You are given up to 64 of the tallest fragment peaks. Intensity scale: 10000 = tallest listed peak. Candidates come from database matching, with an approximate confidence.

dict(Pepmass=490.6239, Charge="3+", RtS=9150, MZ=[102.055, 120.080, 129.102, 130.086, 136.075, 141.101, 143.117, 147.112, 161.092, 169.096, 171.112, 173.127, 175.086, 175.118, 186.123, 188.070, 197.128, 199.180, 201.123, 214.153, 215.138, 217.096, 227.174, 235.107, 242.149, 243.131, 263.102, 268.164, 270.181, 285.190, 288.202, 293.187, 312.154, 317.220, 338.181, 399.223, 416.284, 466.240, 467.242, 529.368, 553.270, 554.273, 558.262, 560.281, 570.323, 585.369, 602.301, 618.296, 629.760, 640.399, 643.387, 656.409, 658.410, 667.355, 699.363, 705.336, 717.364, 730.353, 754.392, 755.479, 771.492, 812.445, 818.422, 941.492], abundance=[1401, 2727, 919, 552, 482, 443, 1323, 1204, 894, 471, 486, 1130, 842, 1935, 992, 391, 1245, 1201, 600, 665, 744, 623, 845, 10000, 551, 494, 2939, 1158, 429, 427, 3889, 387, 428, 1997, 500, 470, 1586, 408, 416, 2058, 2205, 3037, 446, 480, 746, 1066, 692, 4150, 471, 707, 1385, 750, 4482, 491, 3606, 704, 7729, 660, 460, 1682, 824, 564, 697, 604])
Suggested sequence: VK(cam)VGEEIEIVGIK
Certainty: 0.50
Other contenders: (cam)-VKVGEEIEIVGIK (prob. 0.20)
Observed mass: 1468.850 Da
Assigned peaks under the best match: 147.112 -> y1, 317.220 -> y3, 416.284 -> y4, 529.368 -> y5, 658.410 -> y6, 771.492 -> y7, 285.190 -> b2, 570.323 -> b5, 699.363 -> b6, 812.445 -> b7, 941.492 -> b8, 129.102 -> y1-H2O, 130.086 -> y1-NH3, 640.399 -> y6-H2O, 268.164 -> b2-NH3, 270.181 -> int IVG, 399.223 -> int EIVG, 102.055 -> imm(E)

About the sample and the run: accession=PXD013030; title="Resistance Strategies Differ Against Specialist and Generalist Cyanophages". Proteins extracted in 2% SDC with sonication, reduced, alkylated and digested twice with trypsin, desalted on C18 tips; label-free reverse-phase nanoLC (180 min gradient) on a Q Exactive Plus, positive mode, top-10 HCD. Sample details: organism: Synechococcus; treatment: cyanophage infection. Protein digestion was performed with trypsin. Fragment ions were generated by HCD.